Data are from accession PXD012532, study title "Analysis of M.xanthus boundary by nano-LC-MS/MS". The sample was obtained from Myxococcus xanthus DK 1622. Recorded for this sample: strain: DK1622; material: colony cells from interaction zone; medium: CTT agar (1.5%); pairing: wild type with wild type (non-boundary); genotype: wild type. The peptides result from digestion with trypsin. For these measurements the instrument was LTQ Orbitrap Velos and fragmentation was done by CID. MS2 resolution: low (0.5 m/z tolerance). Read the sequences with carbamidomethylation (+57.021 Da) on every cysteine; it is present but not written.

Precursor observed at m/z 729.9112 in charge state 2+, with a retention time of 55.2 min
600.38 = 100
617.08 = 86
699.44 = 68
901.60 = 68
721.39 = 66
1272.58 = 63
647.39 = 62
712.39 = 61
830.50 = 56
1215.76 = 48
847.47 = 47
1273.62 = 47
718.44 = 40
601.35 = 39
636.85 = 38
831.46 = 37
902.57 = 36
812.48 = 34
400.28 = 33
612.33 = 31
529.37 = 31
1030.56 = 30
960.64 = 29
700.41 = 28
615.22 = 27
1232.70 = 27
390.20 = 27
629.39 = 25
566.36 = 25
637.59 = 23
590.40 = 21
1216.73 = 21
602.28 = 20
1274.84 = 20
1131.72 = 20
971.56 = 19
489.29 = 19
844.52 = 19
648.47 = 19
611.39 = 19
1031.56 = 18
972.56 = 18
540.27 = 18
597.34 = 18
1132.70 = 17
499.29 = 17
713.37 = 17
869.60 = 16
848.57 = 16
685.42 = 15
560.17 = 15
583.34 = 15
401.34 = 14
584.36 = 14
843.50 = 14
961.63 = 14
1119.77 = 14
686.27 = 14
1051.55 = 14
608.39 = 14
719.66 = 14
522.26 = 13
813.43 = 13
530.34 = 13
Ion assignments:
| m/z | ion |
|---|---|
| 400.28 | y3 |
| 529.37 | y4 |
| 540.27 | b5-H2O |
| 566.36 | y10++ |
| 583.34 | y5-NH3 |
| 600.38 | y5 |
| 601.35 | y5 iso1 |
| 611.39 | b6-H2O |
| 617.08 | y11++ |
| 629.39 | b6 |
| 699.44 | y6 |
| 700.41 | y6 iso1 |
| 830.50 | y7 |
| 831.46 | y7 iso1 |
| 901.60 | y8 |
| 902.57 | y8 iso1 |
| 1030.56 | y9 |
| 1031.56 | y9 iso1 |
| 1131.72 | y10 |
| 1132.70 | y10 iso1 |
| 1215.76 | b11 |
| 1216.73 | b11 iso1 |
| 1232.70 | y11 |
Peptide call: LLTTEAMVAERPK
Conf.: 90%
Close rivals: none close
Mods: none
Calculated monoisotopic mass: 1457.7912 Da
Error: +11.4 ppm
Cleavages seen: 10 of 12
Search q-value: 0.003
Source protein: Chaperonin GroEL 1 (groEL1, Q1D3Y5)
Location: 513-525
Protein's organism: Myxococcus xanthus
Neutral mass: 1457.808 Da
Specificity: one end was not made by the enzyme
Order not fixed by the main ion series: P12-K13